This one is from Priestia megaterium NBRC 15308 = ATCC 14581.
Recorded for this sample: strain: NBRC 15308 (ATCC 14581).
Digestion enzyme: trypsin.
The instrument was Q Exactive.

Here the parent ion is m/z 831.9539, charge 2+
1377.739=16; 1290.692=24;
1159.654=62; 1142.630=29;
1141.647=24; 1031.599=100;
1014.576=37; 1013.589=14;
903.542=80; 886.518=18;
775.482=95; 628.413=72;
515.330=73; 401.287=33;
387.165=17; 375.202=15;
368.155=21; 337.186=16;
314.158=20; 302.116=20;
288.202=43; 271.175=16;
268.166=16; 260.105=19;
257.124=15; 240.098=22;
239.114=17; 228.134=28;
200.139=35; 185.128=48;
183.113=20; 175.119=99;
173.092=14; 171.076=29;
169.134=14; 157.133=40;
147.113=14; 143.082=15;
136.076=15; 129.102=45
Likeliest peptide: LATSMQQQFLNLIR
How sure: 99%
Modified residues: none; Calculated monoisotopic mass: 1661.8923 Da; Precursor error: +0.6 ppm; Share of listed intensity explained: 76%; Backbone bonds with an ion: 12 of 13; Observed mass: 1661.893 Da; Order not fixed by the main ion series: L1-A2
Ions assigned:
y1 +R: 175.12
y2 +I: 288.20
y3 +L: 401.29
y4 +N: 515.33
y5 +L: 628.41
y6 +F: 775.48
y7 +Q: 903.54
y8 +Q: 1031.60
y9 +Q: 1159.65
y10 +M: 1290.69
y11 +S: 1377.74
b2 +LA: 185.13
y2-NH3: 271.18
y7-NH3: 886.52
y8-NH3: 1014.58
y9-NH3: 1142.63
b3-H2O: 268.17
a2: 157.13
internal AT: 173.09
internal LN-CO: 200.14
internal LN: 228.13
internal QQ: 257.12
internal MQ: 260.11
internal FLN: 375.20